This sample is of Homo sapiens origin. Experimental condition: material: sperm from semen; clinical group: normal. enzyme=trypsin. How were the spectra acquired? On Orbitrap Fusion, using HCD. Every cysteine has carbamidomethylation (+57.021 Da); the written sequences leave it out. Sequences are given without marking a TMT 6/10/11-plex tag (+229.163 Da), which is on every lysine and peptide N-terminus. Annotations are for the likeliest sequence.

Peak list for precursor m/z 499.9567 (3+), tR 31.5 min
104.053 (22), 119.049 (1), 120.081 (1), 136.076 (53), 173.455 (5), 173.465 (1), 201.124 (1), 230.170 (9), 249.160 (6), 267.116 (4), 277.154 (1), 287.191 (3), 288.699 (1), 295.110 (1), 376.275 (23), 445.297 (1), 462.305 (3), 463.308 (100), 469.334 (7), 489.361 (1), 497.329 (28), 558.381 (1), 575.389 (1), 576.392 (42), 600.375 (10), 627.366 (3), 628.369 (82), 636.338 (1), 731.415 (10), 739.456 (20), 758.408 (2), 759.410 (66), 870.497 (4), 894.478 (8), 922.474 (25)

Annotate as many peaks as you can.
y1	376.275
y2	463.308
y3	576.392
y3 2+	288.699
y4	739.456
y5	870.497
b1	287.191
b3	497.329
b4	628.369
b5	759.410
b6	922.474
y2-H2O	445.297
y3-H2O	558.381
a3	469.334
a4	600.375
a5	731.415
a6	894.478
internal IS	201.124
internal YI-CO	249.160
internal MY-CO	267.116
internal YI	277.154
internal MY	295.110
imm(M)	104.053
imm(Y)	136.076
cleaved tag	230.170

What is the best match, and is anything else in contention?
GPLMMYISK - 99%

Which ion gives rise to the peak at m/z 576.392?
The ion y3 accounts for m/z 576.392: the last 3 residues (ISK), charge 1+.